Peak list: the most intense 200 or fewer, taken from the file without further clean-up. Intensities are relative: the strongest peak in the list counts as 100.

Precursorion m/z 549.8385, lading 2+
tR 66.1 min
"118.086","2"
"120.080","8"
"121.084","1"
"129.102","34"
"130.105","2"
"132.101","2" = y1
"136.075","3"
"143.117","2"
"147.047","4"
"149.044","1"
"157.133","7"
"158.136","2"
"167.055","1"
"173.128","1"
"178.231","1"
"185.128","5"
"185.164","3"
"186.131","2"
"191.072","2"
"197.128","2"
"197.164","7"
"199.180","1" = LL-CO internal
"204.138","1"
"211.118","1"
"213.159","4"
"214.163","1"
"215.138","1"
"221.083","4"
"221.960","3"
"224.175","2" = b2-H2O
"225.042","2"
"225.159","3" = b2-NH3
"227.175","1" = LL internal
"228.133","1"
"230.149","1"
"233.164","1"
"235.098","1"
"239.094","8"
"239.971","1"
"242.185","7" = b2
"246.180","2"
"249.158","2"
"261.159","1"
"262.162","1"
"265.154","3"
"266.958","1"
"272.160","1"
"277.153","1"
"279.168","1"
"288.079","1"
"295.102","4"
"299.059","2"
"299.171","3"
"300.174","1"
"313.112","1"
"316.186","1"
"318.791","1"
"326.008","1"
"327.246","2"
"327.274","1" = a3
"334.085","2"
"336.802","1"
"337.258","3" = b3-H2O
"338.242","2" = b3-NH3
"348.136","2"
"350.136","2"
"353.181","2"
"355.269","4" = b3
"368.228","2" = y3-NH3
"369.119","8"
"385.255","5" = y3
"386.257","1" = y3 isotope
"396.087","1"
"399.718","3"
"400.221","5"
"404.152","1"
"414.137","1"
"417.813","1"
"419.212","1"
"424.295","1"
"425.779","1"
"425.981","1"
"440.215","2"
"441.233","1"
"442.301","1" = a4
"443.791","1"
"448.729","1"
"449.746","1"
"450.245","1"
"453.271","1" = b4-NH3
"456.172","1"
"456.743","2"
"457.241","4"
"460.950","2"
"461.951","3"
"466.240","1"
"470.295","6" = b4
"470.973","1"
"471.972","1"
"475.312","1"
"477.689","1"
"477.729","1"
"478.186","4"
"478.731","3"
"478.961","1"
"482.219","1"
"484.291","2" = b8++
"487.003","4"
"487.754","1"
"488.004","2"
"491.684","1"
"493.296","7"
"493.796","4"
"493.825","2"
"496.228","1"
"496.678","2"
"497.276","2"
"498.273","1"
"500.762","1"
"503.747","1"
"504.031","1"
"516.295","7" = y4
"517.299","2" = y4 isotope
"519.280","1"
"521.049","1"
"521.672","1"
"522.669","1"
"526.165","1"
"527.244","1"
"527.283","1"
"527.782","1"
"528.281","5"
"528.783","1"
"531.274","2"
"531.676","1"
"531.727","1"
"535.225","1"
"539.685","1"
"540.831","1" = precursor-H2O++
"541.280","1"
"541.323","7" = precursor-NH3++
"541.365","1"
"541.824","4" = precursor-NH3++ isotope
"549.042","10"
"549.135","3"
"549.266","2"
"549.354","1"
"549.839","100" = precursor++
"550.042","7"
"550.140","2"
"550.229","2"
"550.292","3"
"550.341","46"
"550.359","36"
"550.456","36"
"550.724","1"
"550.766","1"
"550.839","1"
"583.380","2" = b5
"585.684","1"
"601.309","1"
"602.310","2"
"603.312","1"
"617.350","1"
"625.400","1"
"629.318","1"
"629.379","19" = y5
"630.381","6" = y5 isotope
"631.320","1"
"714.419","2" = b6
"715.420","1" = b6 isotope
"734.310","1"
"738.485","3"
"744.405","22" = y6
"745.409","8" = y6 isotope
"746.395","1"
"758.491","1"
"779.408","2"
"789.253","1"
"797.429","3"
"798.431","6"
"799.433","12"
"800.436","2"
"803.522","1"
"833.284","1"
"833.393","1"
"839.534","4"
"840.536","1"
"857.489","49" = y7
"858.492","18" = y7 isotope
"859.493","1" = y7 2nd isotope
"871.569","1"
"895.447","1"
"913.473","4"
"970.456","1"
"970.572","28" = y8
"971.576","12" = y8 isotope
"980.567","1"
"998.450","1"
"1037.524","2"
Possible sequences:
  KLLDLMPRL (almost certain, 99%)
Chemical formula: C50H91N13O12S | Calculated monoisotopic mass: 1097.6631 Da | Mass error: -0.6 ppm | Backbone bonds with an ion: 7 of 8 | From protein: Integrator complex subunit 4 (INTS4, Q96HW7) | Species: Homo sapiens | Order taken from the database: P7-R8

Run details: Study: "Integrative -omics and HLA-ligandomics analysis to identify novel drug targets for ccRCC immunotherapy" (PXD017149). The specimen is from Homo sapiens. Recorded for this sample: material: tumor tissue; clinical group: clear cell renal cell carcinoma; extract: HLA class I peptides (W6/32 immunoprecipitation). No protease step here; the peptides were measured undigested. Instrument: LTQ Orbitrap (fragmentation by HCD).